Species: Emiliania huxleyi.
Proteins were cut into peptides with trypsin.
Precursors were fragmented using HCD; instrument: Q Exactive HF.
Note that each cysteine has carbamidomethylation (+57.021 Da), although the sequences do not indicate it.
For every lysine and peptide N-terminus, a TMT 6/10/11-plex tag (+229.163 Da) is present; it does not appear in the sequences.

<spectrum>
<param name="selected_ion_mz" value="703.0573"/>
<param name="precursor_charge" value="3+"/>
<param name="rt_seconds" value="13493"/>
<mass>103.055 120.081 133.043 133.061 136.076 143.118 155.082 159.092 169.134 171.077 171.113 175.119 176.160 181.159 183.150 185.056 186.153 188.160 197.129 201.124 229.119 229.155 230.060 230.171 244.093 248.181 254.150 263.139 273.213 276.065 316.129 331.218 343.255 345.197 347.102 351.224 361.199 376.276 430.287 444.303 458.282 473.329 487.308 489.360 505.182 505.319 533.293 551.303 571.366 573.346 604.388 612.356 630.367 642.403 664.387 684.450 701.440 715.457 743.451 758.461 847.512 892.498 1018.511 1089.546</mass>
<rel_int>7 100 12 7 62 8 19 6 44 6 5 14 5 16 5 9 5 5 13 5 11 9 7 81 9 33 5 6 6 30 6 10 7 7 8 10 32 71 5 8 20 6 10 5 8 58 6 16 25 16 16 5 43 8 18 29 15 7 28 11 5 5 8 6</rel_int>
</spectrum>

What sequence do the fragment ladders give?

The precursor has m/z 703.0573 and charge 3+, which gives a neutral mass of 2106.150 Da.

y ions in order from the C-terminus, measured from water plus a proton (19.018):
y1 376.276: +357.258 = K(+229.16)
y2 505.319: +129.043 = E
y3 604.388: +99.069 = V
y4 701.440: +97.052 = P
y5 758.461: +57.021 = G
Interval from the last y ion to the full peptide (MH+): 1348.70 = an unread stretch

Here is the b series, read from the N-terminus and starting from a proton (1.007):
b1 331.218: +330.211 = T with the terminal +229.16
b2 444.303: +113.085 = L/I
b3 573.346: +129.043 = E
b4 630.367: +57.021 = G
b5 743.451: +113.084 = L/I
b7 1018.511: +275.060 = maybe C(+57.02) + D; order not shown
b8 1089.546: +71.035 = A

From b 1089.546, y 758.461 and the neutral mass: 260.16 = maybe F + L/I; order not shown

Partial sequence: TLEGL{275.060}A{260.16}GPVEK. Any L could be I.

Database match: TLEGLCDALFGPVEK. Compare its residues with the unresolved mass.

275.060: C[Carbamidomethyl]D, 275.058 by calculation
260.16: LF, 260.152 by calculation
Calculated mass 2106.144 Da; observed 2106.150 Da.

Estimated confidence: almost certain, 99%
Annotation:
- imm(F), 120.081
- tag ion, 230.171
- y1, 376.276
- y2, 505.319
- b4, 630.367
- b5, 743.451
- y3, 604.388
- b3, 573.346
- y4, 701.440
- imm(C(cam)), 133.043
- y5, 758.461
- b1, 331.218
- y4²⁺, 351.224
- y2-H2O, 487.308
- b2, 444.303
- b7, 1018.511
- int. CDA, 347.102
- a5, 715.457
- b8, 1089.546
- int. GPV, 254.150
- b4-H2O, 612.356